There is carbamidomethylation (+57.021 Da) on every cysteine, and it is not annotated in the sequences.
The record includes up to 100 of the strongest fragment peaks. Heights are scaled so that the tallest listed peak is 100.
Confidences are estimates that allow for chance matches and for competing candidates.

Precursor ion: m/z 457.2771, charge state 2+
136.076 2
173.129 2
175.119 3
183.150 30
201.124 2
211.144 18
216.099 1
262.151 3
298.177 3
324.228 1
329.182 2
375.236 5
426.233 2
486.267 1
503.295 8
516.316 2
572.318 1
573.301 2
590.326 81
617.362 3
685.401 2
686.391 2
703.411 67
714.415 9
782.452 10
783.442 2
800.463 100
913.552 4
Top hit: LPLSQLSR
How sure: 95%
Next best: LPISQLSR (5%)
These differ only by I and L, which have the same mass.
Modifications: none
Neutral mass: 912.540 Da
Order taken from the database: none
Annotation for the leading candidate:
ion	m/z
int. LS-CO	173.129
y1	175.119
a2	183.150
int. LS	201.124
b2	211.144
int. SQ	216.099
y2	262.151
int. PLS	298.177
b3	324.228
int. LSQ	329.182
y3	375.236
int. PLSQ	426.233
y4-NH3	486.267
y4	503.295
y5-H2O	572.318
y5-NH3	573.301
y5	590.326
y6-H2O	685.401
y6-NH3	686.391
y6	703.411
y7-H2O	782.452
y7-NH3	783.442
y7	800.463
precursor	913.552

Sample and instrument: The study's record names Spodoptera frugiperda and Trichoplusia ni. Digestion protease: trypsin. Note that fragments of known charge are reported as if singly charged.